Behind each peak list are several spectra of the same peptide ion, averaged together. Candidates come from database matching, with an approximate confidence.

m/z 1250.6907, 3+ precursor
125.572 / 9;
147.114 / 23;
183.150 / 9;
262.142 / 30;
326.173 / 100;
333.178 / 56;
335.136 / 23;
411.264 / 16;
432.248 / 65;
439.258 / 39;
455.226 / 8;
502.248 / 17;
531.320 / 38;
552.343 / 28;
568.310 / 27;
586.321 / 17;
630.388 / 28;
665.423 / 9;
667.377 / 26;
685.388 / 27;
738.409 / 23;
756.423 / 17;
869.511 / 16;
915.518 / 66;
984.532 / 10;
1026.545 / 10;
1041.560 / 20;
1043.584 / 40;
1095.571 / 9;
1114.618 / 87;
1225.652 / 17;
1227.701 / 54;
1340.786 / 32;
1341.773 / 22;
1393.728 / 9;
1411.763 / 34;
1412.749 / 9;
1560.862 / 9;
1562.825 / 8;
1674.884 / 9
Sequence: LTQGSVVALDGLAGEPLDILINGYLIAQGEVVVVADK - very strong
Chemical formula: C169H281N41O54
Bonds covered: 20 of 36
Protein match: Flagellar motor switch protein FliN (fliN, P15070)
Residues: 81-117
Protein's organism: Escherichia coli
Order not fixed by the main ion series: L1-V6, L12-E15, P16-I21, G23-Y24, G29-V31
What each peak is: y1 (147.114), y2 (262.142), b3-NH3 (326.173), y3 (333.178), int(NGY) (335.136), y4 (432.248), int(PLDI) (439.258), y5 (531.320), int(PLDIL) (552.343), b6-H2O (568.310), b6 (586.321), y6 (630.388), int(PLDILI) (665.423), b7-H2O (667.377), b7 (685.388), b8-H2O (738.409), b8 (756.423), b9 (869.511), y9 (915.518), b10 (984.532), y10-NH3 (1026.545), b11 (1041.560), y10 (1043.584), y11 (1114.618), y12 (1227.701), y13 (1340.786), y13 13C (1341.773), b15-H2O (1393.728), b15 (1411.763), b15 13C (1412.749), y15 (1560.862), y16 (1674.884)

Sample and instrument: organism=Escherichia coli. Fragmentation method: HCD.